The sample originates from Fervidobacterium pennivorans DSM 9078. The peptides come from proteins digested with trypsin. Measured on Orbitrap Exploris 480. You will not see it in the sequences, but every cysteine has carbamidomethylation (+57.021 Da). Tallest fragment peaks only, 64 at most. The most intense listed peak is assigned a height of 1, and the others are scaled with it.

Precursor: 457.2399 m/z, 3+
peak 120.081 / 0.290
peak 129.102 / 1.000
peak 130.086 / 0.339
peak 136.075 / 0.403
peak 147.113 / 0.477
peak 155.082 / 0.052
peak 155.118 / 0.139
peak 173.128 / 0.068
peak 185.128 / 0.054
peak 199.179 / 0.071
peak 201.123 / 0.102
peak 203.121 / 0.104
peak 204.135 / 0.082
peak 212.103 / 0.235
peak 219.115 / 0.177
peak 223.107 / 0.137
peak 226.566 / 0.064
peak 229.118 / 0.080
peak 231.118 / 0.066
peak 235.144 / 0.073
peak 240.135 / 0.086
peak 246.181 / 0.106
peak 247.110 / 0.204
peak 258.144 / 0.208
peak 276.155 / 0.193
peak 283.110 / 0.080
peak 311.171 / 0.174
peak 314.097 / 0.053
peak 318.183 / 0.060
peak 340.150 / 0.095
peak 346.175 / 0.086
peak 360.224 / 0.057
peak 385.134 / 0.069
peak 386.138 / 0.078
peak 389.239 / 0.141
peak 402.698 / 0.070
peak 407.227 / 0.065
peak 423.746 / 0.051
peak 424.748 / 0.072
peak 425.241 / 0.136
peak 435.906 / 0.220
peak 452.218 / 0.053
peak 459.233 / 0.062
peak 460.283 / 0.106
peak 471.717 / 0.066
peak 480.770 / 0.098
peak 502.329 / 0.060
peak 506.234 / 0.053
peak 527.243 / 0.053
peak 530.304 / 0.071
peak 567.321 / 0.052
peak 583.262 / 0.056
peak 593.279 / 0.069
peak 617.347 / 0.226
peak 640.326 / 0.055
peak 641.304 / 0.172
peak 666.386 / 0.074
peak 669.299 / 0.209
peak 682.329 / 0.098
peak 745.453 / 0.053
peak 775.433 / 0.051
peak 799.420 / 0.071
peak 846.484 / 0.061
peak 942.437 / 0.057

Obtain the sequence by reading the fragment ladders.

The precursor m/z of 457.2399 at charge 3+ translates to a neutral mass of 1368.698 Da.

Series: y; read from: C-terminus; start: water plus a proton (19.018):
y1 147.113: +128.095 = K
y2 276.155: +129.042 = E
y3 389.239: +113.084 = L/I
y4 502.329: +113.090 = L/I
y5 617.347: +115.018 = D
y6 745.453: +128.106 = K
y7 846.484: +101.031 = T
What is left from the last y ion to MH+: 523.22 = a gap of unknown composition

Together the steps give <gap 523.22>TKDLLEK, with each open stretch written as its mass. Any L could be I.

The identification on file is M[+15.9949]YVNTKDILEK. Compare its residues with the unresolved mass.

M[+15.9949]YVN weighs 523.210, for the gap of 523.22.
The whole peptide comes to 1368.696 Da, against 1368.698 measured.

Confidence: 0.99
Labelled peaks: 147.113 (y1), 276.155 (y2), 389.239 (y3), 502.329 (y4), 617.347 (y5), 745.453 (y6), 846.484 (y7), 423.746 (y7++), 480.770 (y8++), 530.304 (y9++), 129.102 (y1-H2O), 130.086 (y1-NH3), 258.144 (y2-H2O), 346.175 (b3-CH4SO), 283.110 (a2), 435.906 (p-CH4SO+++), 136.075 (immonium Y)